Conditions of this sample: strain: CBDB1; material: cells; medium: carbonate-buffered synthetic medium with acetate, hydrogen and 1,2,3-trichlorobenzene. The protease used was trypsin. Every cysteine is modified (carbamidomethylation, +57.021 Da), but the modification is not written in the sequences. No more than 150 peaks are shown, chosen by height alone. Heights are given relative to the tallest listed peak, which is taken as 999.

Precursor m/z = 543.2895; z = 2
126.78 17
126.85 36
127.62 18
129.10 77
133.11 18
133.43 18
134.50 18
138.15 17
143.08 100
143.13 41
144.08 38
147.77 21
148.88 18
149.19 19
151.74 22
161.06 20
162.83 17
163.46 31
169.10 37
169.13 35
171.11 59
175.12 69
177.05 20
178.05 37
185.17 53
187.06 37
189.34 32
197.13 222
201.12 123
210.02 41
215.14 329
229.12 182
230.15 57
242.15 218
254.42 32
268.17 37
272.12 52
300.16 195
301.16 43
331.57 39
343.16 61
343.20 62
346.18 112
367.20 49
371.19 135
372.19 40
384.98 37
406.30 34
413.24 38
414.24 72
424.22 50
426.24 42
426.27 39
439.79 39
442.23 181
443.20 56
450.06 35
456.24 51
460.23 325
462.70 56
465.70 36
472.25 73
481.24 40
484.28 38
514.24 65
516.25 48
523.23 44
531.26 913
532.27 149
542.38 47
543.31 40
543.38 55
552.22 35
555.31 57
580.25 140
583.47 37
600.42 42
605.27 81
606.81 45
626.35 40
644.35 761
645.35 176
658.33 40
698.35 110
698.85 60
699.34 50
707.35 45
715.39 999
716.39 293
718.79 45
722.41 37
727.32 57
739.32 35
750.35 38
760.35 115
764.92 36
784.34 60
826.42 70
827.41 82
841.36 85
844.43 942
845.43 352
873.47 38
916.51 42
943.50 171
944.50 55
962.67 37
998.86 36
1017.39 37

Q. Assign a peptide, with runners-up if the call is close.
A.
  AAVEALANGNR [almost certain, 99%]

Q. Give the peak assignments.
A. 175.12 [y1], 346.18 [y3], 460.23 [y4], 531.26 [y5], 644.35 [y6], 715.39 [y7], 844.43 [y8], 943.50 [y9], 472.25 [y9²⁺], 143.08 [b2], 242.15 [b3], 371.19 [b4], 442.23 [b5], 555.31 [b6], 626.35 [b7], 443.20 [y4-NH3], 514.24 [y5-NH3], 698.35 [y7-NH3], 826.42 [y8-H2O], 827.41 [y8-NH3], 424.22 [b5-H2O], 343.20 [a4], 414.24 [a5], 171.11 [internal AV], 201.12 [internal VE-CO], 229.12 [internal VE], 300.16 [internal AVE], 413.24 [internal VEAL], 301.16 [internal AVE M+1], 372.19 [b4 M+1], 532.27 [y5 M+1], 645.35 [y6 M+1], 716.39 [y7 M+1], 845.43 [y8 M+1], 944.50 [y9 M+1]

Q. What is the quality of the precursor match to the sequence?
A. The deviation from the calculated m/z of 543.2885 is +1.8 ppm.

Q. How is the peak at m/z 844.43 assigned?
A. m/z 844.43 is assigned as y8, that is, the last 8 residues (EALANGNR), charge 1+.

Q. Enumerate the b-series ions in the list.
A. b2, b3, b4, b5, b6 and b7.